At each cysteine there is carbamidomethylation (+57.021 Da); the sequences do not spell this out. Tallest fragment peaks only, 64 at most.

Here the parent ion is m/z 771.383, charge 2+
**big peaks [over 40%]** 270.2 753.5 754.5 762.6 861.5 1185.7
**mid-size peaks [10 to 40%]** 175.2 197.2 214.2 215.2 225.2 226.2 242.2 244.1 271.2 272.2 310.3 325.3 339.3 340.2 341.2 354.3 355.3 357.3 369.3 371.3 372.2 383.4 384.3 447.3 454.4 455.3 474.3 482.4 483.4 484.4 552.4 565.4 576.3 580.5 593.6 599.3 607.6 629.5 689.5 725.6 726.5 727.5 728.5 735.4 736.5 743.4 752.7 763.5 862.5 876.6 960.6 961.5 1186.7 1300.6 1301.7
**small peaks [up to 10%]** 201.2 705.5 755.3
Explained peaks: y2 = 310.3, y3 = 447.3, y4 = 576.3, y5 = 705.5, y7 = 861.5, y8 = 960.6, y10 = 1185.7, y10++ = 593.6, y11 = 1300.6, b2 = 242.2, b3 = 357.3, b4 = 454.4, b2-NH3 = 225.2, b3-H2O = 339.3, b5-NH3 = 565.4, a2 = 214.2, precursor-H2O++ = 762.6, y7 M+1 = 862.5, y8 M+1 = 961.5, y10 M+1 = 1186.7, y11 M+1 = 1301.7
Rank 1: QLDPQVVGEEHYK
Confidence in the match: very strong
Could also be: none in contention
Molecular formula: C68H104N18O23; Calculated mass: 1540.7522 Da; Bond coverage: 9 of 12; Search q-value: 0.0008; Measured neutral mass: 1540.751 Da; Residues whose order the peaks leave open: Q1-L2, V7-G8, Y12-K13

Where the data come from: Recorded for this sample: organism: enrichment culture (Acetobacterium wieringae and Comamonas sp.); material: cells; medium: H2/bicarbonate minimal medium; treatment: isoprene; time: 10 days. Proteolysis: trypsin. The measurements used Orbitrap Fusion Lumos as the mass spectrometer and HCD for fragmentation. Fragment tolerance: 0.5 m/z.